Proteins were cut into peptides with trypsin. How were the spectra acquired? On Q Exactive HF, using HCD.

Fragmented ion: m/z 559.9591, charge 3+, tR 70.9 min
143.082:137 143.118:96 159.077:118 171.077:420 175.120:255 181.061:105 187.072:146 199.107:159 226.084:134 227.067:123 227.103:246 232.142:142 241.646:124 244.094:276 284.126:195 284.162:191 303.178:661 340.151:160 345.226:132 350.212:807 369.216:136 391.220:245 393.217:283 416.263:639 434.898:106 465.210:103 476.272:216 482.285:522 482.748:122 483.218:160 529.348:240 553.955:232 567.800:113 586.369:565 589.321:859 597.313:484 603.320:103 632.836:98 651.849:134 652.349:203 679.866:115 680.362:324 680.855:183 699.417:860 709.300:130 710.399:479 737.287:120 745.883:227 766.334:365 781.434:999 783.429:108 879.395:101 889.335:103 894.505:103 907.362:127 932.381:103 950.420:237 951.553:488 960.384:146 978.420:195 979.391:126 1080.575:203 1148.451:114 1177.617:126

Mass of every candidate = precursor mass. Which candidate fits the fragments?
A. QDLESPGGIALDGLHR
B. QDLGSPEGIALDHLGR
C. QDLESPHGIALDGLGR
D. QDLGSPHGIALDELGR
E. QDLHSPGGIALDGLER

B, peptide QDLGSPEGIALDHLGR. Match counts for b and y ions: 11 for A, 17 for B, 4 for C, 8 for D and 2 for E.

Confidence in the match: 0.99
Annotated peaks: 159.08 int(EG-CO) | 175.12 y1 | 187.07 int(EG) | 199.11 int(PE-CO) | 226.08 b2-H2O | 227.07 b2-NH3 | 227.10 int(PE) | 232.14 y2 | 241.65 y4 2+ | 244.09 b2 | 284.13 int(PEG) | 340.15 b3-NH3 | 345.23 y3 | 391.22 y7 2+ | 476.27 y9 2+ | 482.29 y4 | 483.22 b5-H2O | 553.96 prec-H2O 3+ | 589.32 y11 2+ | 597.31 y5 | 632.84 y12 2+ | 652.35 y13-H2O 2+ | 710.40 y6 | 766.33 b8-H2O | 781.43 y7 | 894.51 y8 | 951.55 y9 | 1080.58 y10 | 1177.62 y11